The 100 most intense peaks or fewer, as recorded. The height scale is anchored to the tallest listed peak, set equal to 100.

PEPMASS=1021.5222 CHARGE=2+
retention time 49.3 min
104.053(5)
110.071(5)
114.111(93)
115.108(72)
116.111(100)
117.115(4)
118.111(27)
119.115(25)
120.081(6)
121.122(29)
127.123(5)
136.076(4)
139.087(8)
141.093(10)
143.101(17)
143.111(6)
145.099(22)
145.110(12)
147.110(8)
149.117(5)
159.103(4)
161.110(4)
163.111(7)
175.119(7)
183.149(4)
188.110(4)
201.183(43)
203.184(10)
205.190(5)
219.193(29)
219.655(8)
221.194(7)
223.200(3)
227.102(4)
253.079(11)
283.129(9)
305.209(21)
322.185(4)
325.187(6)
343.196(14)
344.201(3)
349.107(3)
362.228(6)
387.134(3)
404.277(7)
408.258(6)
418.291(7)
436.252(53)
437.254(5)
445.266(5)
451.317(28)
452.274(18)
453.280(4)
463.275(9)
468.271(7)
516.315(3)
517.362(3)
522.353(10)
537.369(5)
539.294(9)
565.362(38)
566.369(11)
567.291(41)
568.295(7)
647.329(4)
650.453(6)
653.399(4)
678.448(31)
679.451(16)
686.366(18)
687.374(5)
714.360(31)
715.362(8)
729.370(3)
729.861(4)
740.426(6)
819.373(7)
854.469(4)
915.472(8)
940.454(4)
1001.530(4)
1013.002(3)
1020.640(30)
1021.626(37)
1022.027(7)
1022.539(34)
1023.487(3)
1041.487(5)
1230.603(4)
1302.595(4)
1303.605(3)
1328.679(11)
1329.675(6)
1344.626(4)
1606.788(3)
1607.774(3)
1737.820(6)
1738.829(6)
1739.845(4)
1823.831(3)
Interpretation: [iTRAQ8plex]-MMFPETFNSMAK[iTRAQ8plex] (99%)
Mods: an iTRAQ 8-plex tag on the N-terminus and an iTRAQ 8-plex tag on K12
Chemical formula: C77[13C]14H144N20[15N]2O24S3
Calculated mass: 2041.0296 Da
Precursor mass error: +0.1 ppm
Backbone bonds with an ion: 10 of 11
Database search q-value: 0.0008
Source protein: Peptidase M28 domain-containing protein (C7M84_012066, A0A423SZU1)
Location: 223-234
Organism: Penaeus vannamei
Observed mass: 2041.030 Da
Residues the ladder does not order: P4-E5
Peak identities: 104.053: Imm-M | 114.111: reporter | 115.108: reporter | 116.111: reporter | 117.115: reporter | 118.111: reporter | 119.115: reporter | 121.122: reporter | 305.209: intact tag | 408.258: a1 | 436.252: b1 | 437.254: b1 isotope | 451.317: y1 | 522.353: y2 | 539.294: a2 | 567.291: b2 | 568.295: b2 isotope | 653.399: y3 | 686.366: a3 | 687.374: a3 isotope | 714.360: b3 | 715.362: b3 isotope | 729.370: y10-H2O++ | 729.861: y10-NH3++ | 740.426: y4 | 854.469: y5 | 940.454: b5 | 1001.530: y6 | 1013.002: prec-NH3++ | 1023.487: b6-H2O | 1328.679: y9 | 1329.675: y9 isotope | 1606.788: y11

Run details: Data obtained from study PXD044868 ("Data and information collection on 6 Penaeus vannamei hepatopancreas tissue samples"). The sample derives from Penaeus vannamei. Peptides were produced with trypsin as the protease. Instrument | Q Exactive HF.